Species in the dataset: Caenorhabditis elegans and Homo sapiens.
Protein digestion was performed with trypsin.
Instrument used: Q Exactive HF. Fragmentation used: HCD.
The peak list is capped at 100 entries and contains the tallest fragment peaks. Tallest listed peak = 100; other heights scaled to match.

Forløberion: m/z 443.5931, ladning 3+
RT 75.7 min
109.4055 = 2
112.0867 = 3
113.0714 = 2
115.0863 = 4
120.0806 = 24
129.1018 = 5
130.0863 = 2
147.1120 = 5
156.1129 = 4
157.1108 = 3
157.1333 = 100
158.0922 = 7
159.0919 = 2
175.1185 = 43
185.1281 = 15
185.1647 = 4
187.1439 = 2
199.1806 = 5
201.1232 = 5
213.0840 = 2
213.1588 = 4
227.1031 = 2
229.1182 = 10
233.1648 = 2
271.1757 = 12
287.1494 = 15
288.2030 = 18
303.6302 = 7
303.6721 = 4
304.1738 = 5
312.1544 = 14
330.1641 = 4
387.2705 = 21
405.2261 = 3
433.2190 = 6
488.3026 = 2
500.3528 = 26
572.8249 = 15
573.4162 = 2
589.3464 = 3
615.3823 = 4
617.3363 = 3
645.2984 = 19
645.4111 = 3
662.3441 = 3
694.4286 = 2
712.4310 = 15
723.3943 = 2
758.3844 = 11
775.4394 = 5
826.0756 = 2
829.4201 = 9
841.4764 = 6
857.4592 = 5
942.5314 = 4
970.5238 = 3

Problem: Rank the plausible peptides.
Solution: {"ALFRQ[Deamidated]PDLVLR": "98%"}

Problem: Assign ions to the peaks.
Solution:
* 112.0867 = imm R-NH3
* 120.0806 = imm F
* 157.1333 = a2
* 158.0922 = y1-NH3
* 175.1185 = y1
* 185.1281 = b2
* 185.1647 = internal LV-CO
* 201.1232 = internal DL-CO
* 213.1588 = internal LV
* 227.1031 = internal Q[Deamidated]P
* 229.1182 = internal DL
* 271.1757 = y2-NH3
* 288.2030 = y2
* 304.1738 = internal FR
* 387.2705 = y3
* 433.2190 = internal FRQ[Deamidated]
* 488.3026 = b4
* 500.3528 = y4
* 572.8249 = y9 2+
* 589.3464 = a5
* 615.3823 = y5
* 617.3363 = b5
* 694.4286 = y6-H2O
* 712.4310 = y6
* 829.4201 = b7
* 841.4764 = y7

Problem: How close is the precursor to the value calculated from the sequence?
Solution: The deviation from the calculated m/z of 443.5944 is -2.8 ppm.

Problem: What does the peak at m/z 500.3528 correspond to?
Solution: Identity of m/z 500.3528: y4 - the last 4 residues (LVLR), charge 1+.